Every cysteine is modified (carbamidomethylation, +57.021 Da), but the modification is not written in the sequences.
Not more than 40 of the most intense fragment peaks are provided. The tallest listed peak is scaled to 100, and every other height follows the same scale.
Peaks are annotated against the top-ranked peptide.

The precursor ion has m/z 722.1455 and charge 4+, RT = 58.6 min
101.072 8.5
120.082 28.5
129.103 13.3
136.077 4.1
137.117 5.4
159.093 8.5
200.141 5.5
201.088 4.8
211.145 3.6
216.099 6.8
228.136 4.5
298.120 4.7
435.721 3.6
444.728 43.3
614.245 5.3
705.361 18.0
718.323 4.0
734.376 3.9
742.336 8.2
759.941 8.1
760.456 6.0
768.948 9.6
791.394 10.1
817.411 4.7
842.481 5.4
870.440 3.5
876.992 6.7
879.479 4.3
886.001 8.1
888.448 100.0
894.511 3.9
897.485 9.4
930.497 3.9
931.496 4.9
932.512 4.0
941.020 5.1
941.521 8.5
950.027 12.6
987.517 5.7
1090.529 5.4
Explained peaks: 734.376 -> y6 | 791.394 -> y7 +G | 888.448 -> y8 +P | 444.728 -> y8++ | 987.517 -> y9 +V | 201.088 -> b2 +EA | 897.485 -> b8 | 768.948 -> b14++ | 842.481 -> b15++ +F | 886.001 -> b16++ +S | 950.027 -> b17++ +Q | 129.103 -> y1-H2O | 870.440 -> y8-H2O | 435.721 -> y8-H2O++ | 817.411 -> y15-NH3++ | 879.479 -> b8-H2O | 759.941 -> b14-H2O++ | 876.992 -> b16-H2O++ | 941.020 -> b17-H2O++ | 941.521 -> b17-NH3++ | 200.141 -> internal LN-CO | 211.145 -> internal PL | 216.099 -> internal SQ | 228.136 -> internal LN | 614.245 -> internal PGSENE | 101.072 -> imm(Q) | 120.082 -> imm(F)
Shortlist:
  EALNNKNIKPLLSTFSQVPGSENEKK	90%
Formula: C126H209N35O42; Monoisotopic mass: 2884.5294 Da; Error: +8.1 ppm; Bond coverage: 9 of 25; Residues the ladder does not order: E1-A2, L3-I8, K9-T14, S21-K26

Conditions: The sample is from Homo sapiens. The sample: extract: whole proteome; method: triplex SILAC (light/medium/heavy), basic reversed-phase fractionation, Q Exactive; silac mix: light DMSO, medium lenalidomide 1 uM, heavy lenalidomide 10 uM; fraction: 19. The peptides come from proteins digested with trypsin. MS/MS fragmentation: HCD.